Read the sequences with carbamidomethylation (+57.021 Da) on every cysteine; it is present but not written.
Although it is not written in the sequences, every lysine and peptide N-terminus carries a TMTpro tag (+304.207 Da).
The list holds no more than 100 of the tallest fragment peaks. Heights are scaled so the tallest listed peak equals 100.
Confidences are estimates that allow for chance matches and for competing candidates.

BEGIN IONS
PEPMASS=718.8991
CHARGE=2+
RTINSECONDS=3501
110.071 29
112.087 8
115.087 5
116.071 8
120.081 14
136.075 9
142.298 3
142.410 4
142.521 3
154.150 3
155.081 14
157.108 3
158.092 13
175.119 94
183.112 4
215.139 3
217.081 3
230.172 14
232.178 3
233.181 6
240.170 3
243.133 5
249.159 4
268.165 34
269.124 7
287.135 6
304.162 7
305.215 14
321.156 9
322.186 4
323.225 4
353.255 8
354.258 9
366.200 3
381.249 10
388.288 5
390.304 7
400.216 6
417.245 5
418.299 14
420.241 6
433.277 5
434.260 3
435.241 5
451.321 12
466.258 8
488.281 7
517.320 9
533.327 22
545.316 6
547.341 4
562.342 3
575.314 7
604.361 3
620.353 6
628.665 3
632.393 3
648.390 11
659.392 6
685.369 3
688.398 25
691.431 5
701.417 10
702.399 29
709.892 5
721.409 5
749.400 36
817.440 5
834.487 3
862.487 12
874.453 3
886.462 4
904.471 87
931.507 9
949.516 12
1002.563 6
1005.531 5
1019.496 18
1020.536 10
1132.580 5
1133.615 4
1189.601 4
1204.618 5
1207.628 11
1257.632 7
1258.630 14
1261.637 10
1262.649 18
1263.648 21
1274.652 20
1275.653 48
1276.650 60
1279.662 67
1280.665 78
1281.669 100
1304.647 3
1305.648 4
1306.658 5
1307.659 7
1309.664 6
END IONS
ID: LDSELSALER
Certainty: 0.99
Mods: only the fixed ones
Elemental formula: C55[13C]7H106N14[15N]2O22
Monoisotopic mass: 1435.7843 Da
Precursor error: -0.5 ppm
Matched intensity: 33%
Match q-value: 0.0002
Protein match: RB1-inducible coiled-coil protein 1 (RB1CC1, Q8TDY2)
Residues the ladder does not order: none
Ions assigned: {"175.119": "y1+", "904.471": "y8+", "749.400": "b4+", "688.398": "y6+", "533.327": "b2+", "1019.496": "y9+", "305.215": "cleaved tag", "418.299": "b1+", "158.092": "y1-NH3+", "862.487": "b5+", "949.516": "b6+", "931.507": "b6-H2O+", "112.087": "immonium R-NH3", "575.314": "y5+", "390.304": "a1+", "304.162": "y2+", "488.281": "y4+", "287.135": "y2-NH3+", "620.353": "b3+", "400.216": "y3-NH3+", "709.892": "parent-H2O++", "817.440": "y7+", "417.245": "y3+", "721.409": "a4+", "886.462": "y8-H2O+", "157.108": "y1-H2O+", "834.487": "a5+"}

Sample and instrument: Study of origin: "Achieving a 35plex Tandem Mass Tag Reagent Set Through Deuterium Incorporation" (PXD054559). Sample: Homo sapiens. Recorded for this sample: material: cells. Protease: trypsin. The fragmentation method was HCD.